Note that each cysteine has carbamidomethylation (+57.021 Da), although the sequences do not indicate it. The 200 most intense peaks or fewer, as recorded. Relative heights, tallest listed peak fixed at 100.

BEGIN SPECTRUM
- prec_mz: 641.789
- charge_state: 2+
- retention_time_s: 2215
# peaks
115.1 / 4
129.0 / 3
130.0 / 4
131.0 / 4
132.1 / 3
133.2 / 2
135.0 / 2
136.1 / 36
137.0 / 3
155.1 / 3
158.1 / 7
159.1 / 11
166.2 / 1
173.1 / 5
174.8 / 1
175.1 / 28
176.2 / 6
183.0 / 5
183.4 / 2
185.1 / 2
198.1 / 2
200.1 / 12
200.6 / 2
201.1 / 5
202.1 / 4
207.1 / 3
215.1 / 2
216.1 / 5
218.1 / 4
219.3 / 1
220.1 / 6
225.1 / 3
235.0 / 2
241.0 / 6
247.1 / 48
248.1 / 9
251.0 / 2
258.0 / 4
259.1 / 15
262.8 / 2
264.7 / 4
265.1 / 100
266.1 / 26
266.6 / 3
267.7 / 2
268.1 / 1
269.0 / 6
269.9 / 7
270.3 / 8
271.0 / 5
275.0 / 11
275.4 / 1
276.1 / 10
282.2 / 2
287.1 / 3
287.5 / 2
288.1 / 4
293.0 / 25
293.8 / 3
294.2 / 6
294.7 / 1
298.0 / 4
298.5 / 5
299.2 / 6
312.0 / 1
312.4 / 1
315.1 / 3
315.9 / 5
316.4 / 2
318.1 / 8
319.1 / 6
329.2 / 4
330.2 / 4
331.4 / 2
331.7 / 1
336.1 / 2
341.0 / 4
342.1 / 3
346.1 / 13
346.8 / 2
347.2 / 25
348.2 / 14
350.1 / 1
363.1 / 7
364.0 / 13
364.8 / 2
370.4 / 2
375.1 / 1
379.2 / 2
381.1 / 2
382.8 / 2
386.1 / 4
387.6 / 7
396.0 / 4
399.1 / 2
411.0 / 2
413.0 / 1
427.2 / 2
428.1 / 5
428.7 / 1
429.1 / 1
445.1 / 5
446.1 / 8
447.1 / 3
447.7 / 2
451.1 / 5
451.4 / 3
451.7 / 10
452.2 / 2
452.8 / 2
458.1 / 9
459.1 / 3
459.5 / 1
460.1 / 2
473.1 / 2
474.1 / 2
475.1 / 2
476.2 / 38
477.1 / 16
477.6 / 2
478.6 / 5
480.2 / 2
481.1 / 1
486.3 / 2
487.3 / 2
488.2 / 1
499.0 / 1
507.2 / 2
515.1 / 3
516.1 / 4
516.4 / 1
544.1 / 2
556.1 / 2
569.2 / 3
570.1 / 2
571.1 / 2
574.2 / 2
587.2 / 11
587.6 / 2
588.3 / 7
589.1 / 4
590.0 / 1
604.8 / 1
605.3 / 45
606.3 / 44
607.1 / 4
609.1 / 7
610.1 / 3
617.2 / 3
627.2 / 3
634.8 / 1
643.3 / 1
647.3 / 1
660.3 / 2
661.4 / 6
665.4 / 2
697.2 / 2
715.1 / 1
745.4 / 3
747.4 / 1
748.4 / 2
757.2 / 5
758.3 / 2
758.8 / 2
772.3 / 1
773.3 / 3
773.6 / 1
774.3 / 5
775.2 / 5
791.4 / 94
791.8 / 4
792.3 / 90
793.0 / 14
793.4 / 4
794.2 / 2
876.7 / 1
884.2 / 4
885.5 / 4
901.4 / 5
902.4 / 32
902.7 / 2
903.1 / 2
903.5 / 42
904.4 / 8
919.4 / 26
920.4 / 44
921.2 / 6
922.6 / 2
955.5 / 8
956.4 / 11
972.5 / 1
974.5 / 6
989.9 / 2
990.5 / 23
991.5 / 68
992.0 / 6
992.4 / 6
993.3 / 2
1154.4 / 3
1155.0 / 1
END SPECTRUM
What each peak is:
imm Y: 136.1
y1-NH3+: 158.1
imm W: 159.1
y1+: 175.1
y2-NH3+: 259.1
a2+: 265.1
b2-H2O+: 275.0
b2+: 293.0
y3-H2O+: 329.2
b3-H2O+: 346.1
y3+: 347.2
b4-NH3+: 475.1
y4+: 476.2
y4+ isotope: 477.1
y5-H2O+: 587.2
y5+: 605.3
b5-H2O+: 660.3
y6-H2O+: 773.3
y6+: 791.4
y7-H2O+: 901.4
y7-NH3+: 902.4
y7+: 919.4
y8+: 990.5
Putative peptide: EYAQWEEATR, high
Elemental formula: C56H79N15O20 | Monoisotopic mass: 1281.5626 Da | Explained intensity: 37% | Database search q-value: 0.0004 | Residues whose order the peaks leave open: E1-Y2, A8-T9

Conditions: Cleaved with trypsin. Peptide fragmentation: HCD. Low-resolution MS/MS; allow 0.5 m/z on fragment masses.